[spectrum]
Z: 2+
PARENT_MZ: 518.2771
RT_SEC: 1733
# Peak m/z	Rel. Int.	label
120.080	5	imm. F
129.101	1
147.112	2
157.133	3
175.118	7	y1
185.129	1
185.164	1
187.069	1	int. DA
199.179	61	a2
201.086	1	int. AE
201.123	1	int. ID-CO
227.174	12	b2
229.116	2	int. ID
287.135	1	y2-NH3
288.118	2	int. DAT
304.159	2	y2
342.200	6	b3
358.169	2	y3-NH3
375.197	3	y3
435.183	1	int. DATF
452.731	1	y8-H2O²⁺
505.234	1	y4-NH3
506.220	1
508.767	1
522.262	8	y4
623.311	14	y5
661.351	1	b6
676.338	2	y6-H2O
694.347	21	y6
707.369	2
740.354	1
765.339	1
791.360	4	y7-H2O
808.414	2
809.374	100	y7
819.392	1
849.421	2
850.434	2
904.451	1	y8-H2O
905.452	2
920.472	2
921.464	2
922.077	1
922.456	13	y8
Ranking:
1) LIDATFAER	confident
Error: -0.0 ppm | Intensity explained: 90% | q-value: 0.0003 | Neutral mass: 1034.540 Da | Order not fixed by the main ion series: none

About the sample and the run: Digestion enzyme: trypsin. Spectra from Orbitrap Exploris 480, fragmentation method HCD.